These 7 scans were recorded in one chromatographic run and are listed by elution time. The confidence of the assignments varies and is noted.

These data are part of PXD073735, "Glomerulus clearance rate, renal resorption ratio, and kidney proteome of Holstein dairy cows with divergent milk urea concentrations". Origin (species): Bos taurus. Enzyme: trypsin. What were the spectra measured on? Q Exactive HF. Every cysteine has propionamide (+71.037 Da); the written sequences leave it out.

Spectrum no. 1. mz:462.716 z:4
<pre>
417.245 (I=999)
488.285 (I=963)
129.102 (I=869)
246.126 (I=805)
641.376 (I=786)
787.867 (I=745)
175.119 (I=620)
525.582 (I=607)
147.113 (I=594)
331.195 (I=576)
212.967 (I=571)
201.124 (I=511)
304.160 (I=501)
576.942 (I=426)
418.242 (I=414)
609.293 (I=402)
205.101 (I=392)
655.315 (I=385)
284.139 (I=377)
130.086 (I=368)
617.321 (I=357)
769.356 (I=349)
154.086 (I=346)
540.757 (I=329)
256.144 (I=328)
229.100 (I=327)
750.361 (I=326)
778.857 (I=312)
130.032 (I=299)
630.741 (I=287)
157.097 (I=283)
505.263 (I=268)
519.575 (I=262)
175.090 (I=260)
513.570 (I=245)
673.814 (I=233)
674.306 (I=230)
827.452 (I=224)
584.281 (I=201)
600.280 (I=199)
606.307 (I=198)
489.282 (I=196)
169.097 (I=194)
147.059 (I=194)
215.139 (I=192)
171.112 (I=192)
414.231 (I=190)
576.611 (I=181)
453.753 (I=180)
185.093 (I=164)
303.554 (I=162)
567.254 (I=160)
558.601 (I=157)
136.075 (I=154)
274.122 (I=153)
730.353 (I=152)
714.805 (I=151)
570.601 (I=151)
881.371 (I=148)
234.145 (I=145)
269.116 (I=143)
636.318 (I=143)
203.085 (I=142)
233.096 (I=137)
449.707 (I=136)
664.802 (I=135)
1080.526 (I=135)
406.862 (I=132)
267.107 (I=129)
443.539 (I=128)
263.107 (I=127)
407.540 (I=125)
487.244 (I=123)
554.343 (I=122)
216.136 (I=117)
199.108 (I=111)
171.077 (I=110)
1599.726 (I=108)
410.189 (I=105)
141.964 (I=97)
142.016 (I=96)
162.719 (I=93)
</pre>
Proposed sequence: CVDLEHSDKGSTSSPSK
Confidence in the match: very strong
Chemical formula: C74H122N22O31S | Monoisotopic mass: 1846.8367 Da
Identified fragments: [(147.113, "y1"), (234.145, "y2"), (331.195, "y3"), (505.263, "y5"), (606.307, "y6"), (750.361, "y8"), (1080.526, "y11"), (540.757, "y11²⁺"), (609.293, "y12²⁺"), (673.814, "y13²⁺"), (730.353, "y14²⁺"), (487.244, "y14³⁺"), (787.867, "y15²⁺"), (525.582, "y15³⁺"), (558.601, "y16³⁺"), (274.122, "b2"), (129.102, "y1-H2O"), (130.086, "y1-NH3"), (216.136, "y2-H2O"), (157.097, "y3-H2O²⁺"), (600.280, "y12-H2O²⁺"), (664.802, "y13-H2O²⁺"), (778.857, "y15-H2O²⁺"), (147.059, "a1"), (246.126, "a2")]
Looks chimeric with: NSRPEANEALER [z=3] - y1 175.119, y2 304.160, y3 417.245, y4 488.285, b5 584.281, y5 617.321, b6 655.315, b7 769.356

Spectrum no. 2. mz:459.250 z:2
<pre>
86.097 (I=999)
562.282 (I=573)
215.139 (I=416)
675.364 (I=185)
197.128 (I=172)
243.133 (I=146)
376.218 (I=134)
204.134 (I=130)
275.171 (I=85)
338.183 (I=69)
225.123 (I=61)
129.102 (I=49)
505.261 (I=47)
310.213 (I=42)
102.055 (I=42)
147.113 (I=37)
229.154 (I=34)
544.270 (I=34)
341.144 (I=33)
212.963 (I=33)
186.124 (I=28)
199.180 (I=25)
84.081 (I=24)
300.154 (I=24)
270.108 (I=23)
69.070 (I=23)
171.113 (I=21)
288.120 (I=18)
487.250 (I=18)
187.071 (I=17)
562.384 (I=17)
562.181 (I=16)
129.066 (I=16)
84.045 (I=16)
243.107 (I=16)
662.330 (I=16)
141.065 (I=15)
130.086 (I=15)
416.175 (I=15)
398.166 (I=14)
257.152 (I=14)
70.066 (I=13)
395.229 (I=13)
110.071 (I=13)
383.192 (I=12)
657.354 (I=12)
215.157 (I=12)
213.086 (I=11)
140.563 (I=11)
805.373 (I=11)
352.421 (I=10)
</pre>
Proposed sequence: ELIGETAGK
Confidence in the match: very strong
Chemical formula: C39H68N10O15 | Monoisotopic mass: 916.4866 Da
Identified fragments: [(147.113, "y1"), (204.134, "y2"), (275.171, "y3"), (376.218, "y4"), (505.261, "y5"), (562.282, "y6"), (675.364, "y7"), (338.183, "y7²⁺"), (243.133, "b2"), (129.102, "y1-H2O"), (130.086, "y1-NH3"), (186.124, "y2-H2O"), (487.250, "y5-H2O"), (544.270, "y6-H2O"), (657.354, "y7-H2O"), (225.123, "b2-H2O"), (395.229, "b4-H2O"), (102.055, "a1"), (215.139, "a2"), (129.066, "int(AG)"), (171.113, "int(IG)"), (187.071, "int(GE)"), (270.108, "int(GET-H2O)"), (288.120, "int(GET)"), (300.154, "int(IGE)"), (84.045, "Imm-E-H2O"), (84.081, "Imm-K-NH3"), (86.097, "Imm-L/I")]

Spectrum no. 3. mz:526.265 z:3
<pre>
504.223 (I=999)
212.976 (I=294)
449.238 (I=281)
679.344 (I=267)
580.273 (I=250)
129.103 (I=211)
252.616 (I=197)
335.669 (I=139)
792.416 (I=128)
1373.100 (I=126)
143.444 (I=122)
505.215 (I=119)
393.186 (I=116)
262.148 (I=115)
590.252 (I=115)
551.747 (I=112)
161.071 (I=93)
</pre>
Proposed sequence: REAM[Oxidation]PPSIVMSSQK
Confidence in the match: strong
Chemical formula: C65H113N19O22S2 | Monoisotopic mass: 1575.7749 Da
Identified fragments: [(449.238, "y4"), (580.273, "y5"), (679.344, "y6"), (792.416, "y7"), (504.223, "b4"), (252.616, "b4²⁺"), (393.186, "b7²⁺"), (129.103, "y1-H2O")]

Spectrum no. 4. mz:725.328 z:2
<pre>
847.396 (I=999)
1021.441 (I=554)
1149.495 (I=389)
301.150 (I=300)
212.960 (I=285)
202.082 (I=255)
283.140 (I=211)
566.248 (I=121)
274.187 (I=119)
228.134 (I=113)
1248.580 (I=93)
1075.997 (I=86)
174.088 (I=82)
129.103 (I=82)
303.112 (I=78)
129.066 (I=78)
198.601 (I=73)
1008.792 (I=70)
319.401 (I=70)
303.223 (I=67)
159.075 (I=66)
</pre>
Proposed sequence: NSVQCPESMEVR
Confidence in the match: strong
Chemical formula: C57H96N18O22S2 | Monoisotopic mass: 1448.6388 Da
Identified fragments: [(274.187, "y2"), (847.396, "y7"), (1021.441, "y8"), (1149.495, "y9"), (1248.580, "y10"), (202.082, "b2"), (301.150, "b3"), (566.248, "y9-H2O²⁺"), (283.140, "b3-H2O"), (174.088, "a2"), (228.134, "int(VQ)"), (303.112, "int(QC)")]

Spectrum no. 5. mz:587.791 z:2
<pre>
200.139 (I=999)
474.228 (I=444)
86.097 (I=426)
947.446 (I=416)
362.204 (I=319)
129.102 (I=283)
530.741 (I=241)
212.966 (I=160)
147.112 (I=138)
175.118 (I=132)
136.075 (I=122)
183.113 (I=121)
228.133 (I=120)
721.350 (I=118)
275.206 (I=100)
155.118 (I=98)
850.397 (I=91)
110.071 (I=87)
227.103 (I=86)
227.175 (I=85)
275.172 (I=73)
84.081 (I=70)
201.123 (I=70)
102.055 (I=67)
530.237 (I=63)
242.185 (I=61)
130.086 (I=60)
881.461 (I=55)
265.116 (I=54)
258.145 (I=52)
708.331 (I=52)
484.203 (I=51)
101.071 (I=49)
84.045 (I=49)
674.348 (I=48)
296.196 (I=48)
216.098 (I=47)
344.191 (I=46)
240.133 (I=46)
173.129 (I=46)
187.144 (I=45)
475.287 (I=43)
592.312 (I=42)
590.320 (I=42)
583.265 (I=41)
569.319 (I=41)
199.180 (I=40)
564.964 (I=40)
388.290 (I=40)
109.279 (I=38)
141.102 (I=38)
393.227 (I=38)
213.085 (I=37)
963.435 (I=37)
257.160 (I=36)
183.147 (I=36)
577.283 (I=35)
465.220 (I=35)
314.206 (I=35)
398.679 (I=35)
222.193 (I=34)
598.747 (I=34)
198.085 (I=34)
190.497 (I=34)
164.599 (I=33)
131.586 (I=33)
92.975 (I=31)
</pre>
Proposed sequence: NIPEEQVSMK
Confidence in the match: very strong
Chemical formula: C49H83N13O18S | Monoisotopic mass: 1173.5700 Da
Identified fragments: [(147.112, "y1"), (592.312, "y5"), (721.350, "y6"), (850.397, "y7"), (947.446, "y8"), (474.228, "y8²⁺"), (228.133, "b2"), (583.265, "b5"), (129.102, "y1-H2O"), (130.086, "y1-NH3"), (465.220, "y8-H2O²⁺"), (200.139, "a2"), (227.103, "int(PE)"), (484.203, "int(PEEQ)"), (84.045, "Imm-E-H2O"), (84.081, "Imm-K-NH3"), (86.097, "Imm-L/I"), (101.071, "Imm-Q"), (102.055, "Imm-E")]

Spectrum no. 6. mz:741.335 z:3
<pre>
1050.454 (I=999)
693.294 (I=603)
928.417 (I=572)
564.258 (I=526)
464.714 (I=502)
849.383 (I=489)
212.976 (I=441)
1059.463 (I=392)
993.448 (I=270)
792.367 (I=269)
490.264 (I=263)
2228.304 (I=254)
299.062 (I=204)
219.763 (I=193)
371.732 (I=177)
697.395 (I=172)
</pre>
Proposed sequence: TAIHTAAM[Oxidation]DMLGGSGVESQCR
Confidence in the match: strong
Chemical formula: C88H148N28O33S3 | Monoisotopic mass: 2220.9926 Da
Identified fragments: [(564.258, "y4"), (693.294, "y5"), (792.367, "y6"), (849.383, "y7"), (993.448, "y9"), (1050.454, "y10"), (928.417, "b9"), (464.714, "b9²⁺"), (1059.463, "b10")]

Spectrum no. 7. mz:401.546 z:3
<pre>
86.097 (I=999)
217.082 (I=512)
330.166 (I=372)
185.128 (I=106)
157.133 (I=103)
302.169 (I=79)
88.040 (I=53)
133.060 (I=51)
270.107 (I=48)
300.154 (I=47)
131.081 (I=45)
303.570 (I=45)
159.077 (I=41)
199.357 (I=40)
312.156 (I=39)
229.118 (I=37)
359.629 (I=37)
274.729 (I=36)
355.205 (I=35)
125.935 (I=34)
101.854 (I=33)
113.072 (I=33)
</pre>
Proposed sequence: TDLALILSAGDN
Confidence in the match: moderate
Identified fragments: [(133.060, "y1"), (217.082, "b2"), (330.166, "b3"), (312.156, "b3-H2O"), (302.169, "a3"), (131.081, "int(SA-CO)"), (157.133, "int(LA-CO)"), (159.077, "int(SA)"), (185.128, "int(LA)"), (229.118, "int(DL)"), (300.154, "int(DLA)"), (86.097, "Imm-L/I"), (88.040, "Imm-D")]